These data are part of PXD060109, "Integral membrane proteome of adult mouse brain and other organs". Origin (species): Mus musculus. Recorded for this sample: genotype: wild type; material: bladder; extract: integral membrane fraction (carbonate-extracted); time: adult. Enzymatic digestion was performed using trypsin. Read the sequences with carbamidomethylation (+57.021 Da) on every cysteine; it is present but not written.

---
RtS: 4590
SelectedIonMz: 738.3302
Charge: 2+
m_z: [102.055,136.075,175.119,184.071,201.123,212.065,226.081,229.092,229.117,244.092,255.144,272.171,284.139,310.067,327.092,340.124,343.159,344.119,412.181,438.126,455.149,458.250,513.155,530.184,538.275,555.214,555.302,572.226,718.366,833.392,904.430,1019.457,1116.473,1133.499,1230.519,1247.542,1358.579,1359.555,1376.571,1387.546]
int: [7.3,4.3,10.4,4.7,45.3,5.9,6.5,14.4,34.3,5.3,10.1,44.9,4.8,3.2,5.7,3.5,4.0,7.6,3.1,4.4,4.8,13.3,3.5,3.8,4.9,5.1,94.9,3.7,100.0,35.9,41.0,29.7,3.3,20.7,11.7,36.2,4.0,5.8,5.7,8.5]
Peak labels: 175.119 y1; 272.171 y2; 458.250 y3; 555.302 y4; 718.366 y5; 833.392 y6; 904.430 y7; 1019.457 y8; 1133.499 y9; 1247.542 y10; 229.117 b2; 343.159 b3; 572.226 b5; 255.144 y2-17; 538.275 y4-17; 1116.473 y9-17; 1230.519 y10-17; 1358.579 y11-18; 1359.555 y11-17; 201.123 a2; 226.081 internal EN-18; 229.092 internal NN; 244.092 internal EN; 284.139 internal PW; 344.119 internal NND; 102.055 immonium E; 136.075 immonium Y
Hits:
* VENNDADYPWPR (prob. 99%)
PTMs: none; Molecular formula: C65H90N18O22; Calculated mass: 1474.6477 Da; Matched intensity: 91%; Cleavages seen: 10 of 11; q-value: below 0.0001; Protein match: Uroplakin-1b (Upk1b, Q9Z2C6); Position in protein: 177-188; Species: Mus musculus; Precursor neutral mass: 1474.646 Da; Order not fixed by the main ion series: V1-E2